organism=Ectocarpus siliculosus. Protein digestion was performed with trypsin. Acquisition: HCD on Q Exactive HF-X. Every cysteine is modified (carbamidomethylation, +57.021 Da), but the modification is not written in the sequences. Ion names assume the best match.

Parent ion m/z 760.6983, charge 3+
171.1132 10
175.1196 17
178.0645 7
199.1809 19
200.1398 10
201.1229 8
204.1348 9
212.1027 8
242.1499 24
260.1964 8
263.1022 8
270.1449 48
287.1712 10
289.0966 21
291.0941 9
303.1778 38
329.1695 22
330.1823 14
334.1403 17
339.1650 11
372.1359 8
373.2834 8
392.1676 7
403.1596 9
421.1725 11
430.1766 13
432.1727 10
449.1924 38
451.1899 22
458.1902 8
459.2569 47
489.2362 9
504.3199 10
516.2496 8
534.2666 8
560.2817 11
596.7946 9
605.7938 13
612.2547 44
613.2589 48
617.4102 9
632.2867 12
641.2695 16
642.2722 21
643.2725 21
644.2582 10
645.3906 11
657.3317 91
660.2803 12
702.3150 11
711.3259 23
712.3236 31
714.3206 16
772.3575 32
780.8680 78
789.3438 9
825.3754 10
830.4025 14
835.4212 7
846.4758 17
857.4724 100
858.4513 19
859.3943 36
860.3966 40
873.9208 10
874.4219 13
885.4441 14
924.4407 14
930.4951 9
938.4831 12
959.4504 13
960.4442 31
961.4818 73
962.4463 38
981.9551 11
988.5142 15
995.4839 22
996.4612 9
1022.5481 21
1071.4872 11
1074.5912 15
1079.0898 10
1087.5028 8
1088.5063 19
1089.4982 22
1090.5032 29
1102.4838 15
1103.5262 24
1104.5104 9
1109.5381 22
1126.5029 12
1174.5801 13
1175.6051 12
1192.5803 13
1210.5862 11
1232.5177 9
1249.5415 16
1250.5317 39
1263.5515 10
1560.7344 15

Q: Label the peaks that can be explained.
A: y2 +GK 204.13, y5 +PGT 459.26, y9 835.42, y11 +MC 1126.50, y12 +H 1263.55, y12(2+) 632.29, y15 +PSL 1560.73, y15(2+) 780.87, y16(2+) +V 830.40, y17(2+) +S 873.92, y18(2+) +T 924.44, y19(2+) +D 981.96, b2 +LG 171.11, y3-18 287.17, y10-18(2+) 489.24, y15-17(2+) 772.36, b5-18 516.25, b13-18(2+) 714.32, y17(2+)+i 874.42

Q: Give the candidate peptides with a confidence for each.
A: {"LGFDTSVPSLHMCFTGAPGTGK": 0.99}

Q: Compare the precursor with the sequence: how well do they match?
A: Calc. m/z 760.6978, error +0.7 ppm.